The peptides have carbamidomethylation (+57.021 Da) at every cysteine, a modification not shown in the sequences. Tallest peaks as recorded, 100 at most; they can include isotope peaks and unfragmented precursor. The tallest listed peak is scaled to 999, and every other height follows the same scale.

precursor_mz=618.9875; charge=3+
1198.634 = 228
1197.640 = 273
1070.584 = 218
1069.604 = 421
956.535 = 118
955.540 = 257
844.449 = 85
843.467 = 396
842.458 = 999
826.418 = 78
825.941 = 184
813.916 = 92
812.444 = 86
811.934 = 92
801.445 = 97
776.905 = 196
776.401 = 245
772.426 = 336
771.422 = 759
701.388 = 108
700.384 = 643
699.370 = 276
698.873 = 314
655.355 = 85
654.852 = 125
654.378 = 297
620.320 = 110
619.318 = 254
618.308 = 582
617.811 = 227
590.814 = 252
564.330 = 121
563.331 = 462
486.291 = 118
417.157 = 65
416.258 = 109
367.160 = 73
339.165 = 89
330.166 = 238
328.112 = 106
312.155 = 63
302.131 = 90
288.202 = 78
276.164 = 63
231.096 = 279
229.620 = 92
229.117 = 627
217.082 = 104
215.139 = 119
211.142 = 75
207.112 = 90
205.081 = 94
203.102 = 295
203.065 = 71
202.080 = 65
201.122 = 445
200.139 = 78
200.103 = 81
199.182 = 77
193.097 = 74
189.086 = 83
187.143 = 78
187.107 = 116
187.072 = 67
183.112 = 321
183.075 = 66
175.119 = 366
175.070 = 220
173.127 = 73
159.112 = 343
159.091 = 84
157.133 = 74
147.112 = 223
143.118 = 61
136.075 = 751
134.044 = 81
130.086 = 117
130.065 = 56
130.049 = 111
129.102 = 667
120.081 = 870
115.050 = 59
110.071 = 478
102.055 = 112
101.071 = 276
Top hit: IDTEAQQNLAAHFQIR
Estimated confidence: 0.99
Monoisotopic mass: 1853.9384 Da; Error: +1.2 ppm; Bond coverage: 12 of 15; Taxon: Vibrio cholerae; Precursor neutral mass: 1853.941 Da; Residues the ladder does not order: I1-D2, A5-Q6, Q7-N8
Peak annotations:
175.119	y1
288.202	y2
416.258	y3
563.331	y4
700.384	y5
771.422	y6
842.458	y7
955.540	y8
1197.640	y10
698.873	y12++
813.916	y14++
229.117	b2
330.166	b3
590.814	y10-NH3++
312.155	b3-H2O
201.122	a2
189.086	DT-CO internal
200.103	AQ internal
203.102	TE-CO internal
217.082	DT internal
231.096	TE internal
302.131	TEA internal
417.157	DTEA internal
101.071	imm Q
102.055	imm E
110.071	imm H
120.081	imm F
564.330	y4 M+1
699.370	y12++ M+1
701.388	y5 M+1
772.426	y6 M+1
843.467	y7 M+1
956.535	y8 M+1
1198.634	y10 M+1

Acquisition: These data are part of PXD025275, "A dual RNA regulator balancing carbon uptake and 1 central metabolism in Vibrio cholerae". Source organism: Vibrio cholerae O1 biovar El Tor str. N16961. The sample: material: cell lysate immunoprecipitate; genotype: wild type with SPA-tagged vcdP over-expression plasmid; treatment: anti-FLAG pull-down; medium: LB; time: mid-log phase. For digestion, trypsin was used. Run on Q Exactive Plus, fragmented with HCD.